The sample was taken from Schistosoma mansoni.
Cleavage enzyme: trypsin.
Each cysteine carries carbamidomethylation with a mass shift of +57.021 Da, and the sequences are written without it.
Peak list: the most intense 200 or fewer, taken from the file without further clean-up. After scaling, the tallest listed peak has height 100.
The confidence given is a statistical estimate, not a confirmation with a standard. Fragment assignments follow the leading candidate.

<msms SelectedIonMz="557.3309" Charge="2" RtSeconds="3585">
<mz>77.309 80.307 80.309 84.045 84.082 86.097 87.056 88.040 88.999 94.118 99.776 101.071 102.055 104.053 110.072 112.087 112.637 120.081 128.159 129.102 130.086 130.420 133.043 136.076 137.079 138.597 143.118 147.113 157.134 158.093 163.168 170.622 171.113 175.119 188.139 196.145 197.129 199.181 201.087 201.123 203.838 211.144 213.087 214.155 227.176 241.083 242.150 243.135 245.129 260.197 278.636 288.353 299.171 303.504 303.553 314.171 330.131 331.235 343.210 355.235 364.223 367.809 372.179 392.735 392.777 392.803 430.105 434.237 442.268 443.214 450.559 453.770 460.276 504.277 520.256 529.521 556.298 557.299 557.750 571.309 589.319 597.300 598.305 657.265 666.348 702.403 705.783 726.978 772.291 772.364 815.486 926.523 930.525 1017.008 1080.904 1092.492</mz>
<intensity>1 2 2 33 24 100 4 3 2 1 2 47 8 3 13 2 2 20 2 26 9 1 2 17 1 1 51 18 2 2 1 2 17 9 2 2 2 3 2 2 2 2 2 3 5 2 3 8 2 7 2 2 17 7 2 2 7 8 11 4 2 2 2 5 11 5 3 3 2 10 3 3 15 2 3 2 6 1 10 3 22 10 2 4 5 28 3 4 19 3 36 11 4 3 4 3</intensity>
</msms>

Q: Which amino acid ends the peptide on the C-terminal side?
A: The residue is lysine (K).

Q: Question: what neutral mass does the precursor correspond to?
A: The value is 1112.647 Da, the product of (m/z − 1.00728) and 2.

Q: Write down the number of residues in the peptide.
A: Residue count: 10.

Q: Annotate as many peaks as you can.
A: 147.113 y1 +K | 260.197 y2 +I | 331.235 y3 +A | 460.276 y4 +E | 589.319 y5 +E | 702.403 y6 +L | 815.486 y7 +L | 171.113 b2 +GL | 299.171 b3 +Q | 129.102 y1-H2O | 130.086 y1-NH3 | 442.268 y4-H2O | 571.309 y5-H2O | 926.523 y8-NH3 | 143.118 a2 | 199.181 internal-LL-CO | 201.087 internal-EA | 214.155 internal-LQ-CO | 227.176 internal-LL | 242.150 internal-LQ | 243.135 internal-LE | 314.171 internal-EAI | 330.131 internal-EEA | 355.235 internal-LQL | 372.179 internal-LEE | 443.214 internal-LEEA | 84.045 imm. E-H2O | 84.082 imm. K-NH3 | 86.097 imm. L/I | 101.071 imm. Q | 102.055 imm. E

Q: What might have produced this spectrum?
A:
1. GLQLLEEAIK, probability 0.99

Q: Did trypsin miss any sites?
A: It has none.

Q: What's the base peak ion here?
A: m/z 86.097 corresponds to imm. L/I, i.e. the immonium ion of leucine or isoleucine.

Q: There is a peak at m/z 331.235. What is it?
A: The peak at m/z 331.235 is assigned to y3, which represents the last 3 residues (AIK), charge 1+.